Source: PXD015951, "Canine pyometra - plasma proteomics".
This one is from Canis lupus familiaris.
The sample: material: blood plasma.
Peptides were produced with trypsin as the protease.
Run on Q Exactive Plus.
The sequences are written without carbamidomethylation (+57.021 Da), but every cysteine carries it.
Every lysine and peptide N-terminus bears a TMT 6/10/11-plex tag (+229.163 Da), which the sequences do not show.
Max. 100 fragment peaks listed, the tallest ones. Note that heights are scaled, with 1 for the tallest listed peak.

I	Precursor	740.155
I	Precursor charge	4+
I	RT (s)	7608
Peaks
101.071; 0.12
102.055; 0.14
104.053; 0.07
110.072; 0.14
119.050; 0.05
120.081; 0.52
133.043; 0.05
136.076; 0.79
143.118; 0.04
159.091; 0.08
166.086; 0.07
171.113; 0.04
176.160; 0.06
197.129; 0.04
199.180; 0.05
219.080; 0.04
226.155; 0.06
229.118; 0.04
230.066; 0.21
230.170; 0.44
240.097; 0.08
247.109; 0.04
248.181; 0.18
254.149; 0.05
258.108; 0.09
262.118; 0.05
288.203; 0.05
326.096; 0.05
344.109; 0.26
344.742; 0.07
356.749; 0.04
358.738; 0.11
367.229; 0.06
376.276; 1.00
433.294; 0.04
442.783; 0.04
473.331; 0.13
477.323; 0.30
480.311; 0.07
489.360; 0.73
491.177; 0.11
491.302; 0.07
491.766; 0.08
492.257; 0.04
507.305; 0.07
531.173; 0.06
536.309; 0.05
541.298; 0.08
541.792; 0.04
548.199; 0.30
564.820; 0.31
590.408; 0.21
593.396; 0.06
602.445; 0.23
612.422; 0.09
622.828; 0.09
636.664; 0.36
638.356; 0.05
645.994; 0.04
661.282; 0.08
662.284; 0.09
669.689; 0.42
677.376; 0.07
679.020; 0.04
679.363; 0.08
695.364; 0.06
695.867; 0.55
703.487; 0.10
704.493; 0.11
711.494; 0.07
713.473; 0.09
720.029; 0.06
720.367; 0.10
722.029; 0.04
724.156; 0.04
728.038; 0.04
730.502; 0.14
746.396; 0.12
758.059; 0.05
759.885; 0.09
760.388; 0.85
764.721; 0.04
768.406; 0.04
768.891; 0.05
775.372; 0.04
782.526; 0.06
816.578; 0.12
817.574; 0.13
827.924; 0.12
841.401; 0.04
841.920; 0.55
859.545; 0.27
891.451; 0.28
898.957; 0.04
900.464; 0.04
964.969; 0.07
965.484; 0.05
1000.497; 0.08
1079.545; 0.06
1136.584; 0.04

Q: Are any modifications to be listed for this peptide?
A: Yes. Modification(s): oxidation on M12.

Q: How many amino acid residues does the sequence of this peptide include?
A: It contains 19 residues.

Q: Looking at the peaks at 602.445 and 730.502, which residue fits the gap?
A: That is a gap of 128.057, so it matches glutamine (Q) (residue mass 128.059).

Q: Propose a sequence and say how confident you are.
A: KEPAEDFDEYVM(ox)AVEQIIK (99%)

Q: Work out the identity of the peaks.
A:
y(1)	376.276
y(2)	489.360
y(3)	602.445
y(4)	730.502
y(5)	859.545
b(2)++	358.738
b(4)++	442.783
b(5)++	507.305
b(6)++	564.820
b(7)++	638.356
b(8)++	695.867
b(9)++	760.388
b(10)++	841.920
b(11)++	891.451
b(12)++	964.969
b(13)++	1000.497
y(4)-NH3	713.473
prec-CH4SO++++	724.156
internal-AV-CO	143.118
internal-AV	171.113
internal-M(ox)A	219.080
internal-VE	229.118
internal-EQ-H2O	240.097
internal-VM(ox)	247.109
internal-EQ	258.108
imm(Q)	101.071
imm(E)	102.055
imm(M)	104.053
imm(F)	120.081
imm(Y)	136.076
intact tag	230.170

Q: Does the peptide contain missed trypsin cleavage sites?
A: It contains 1, located after K1.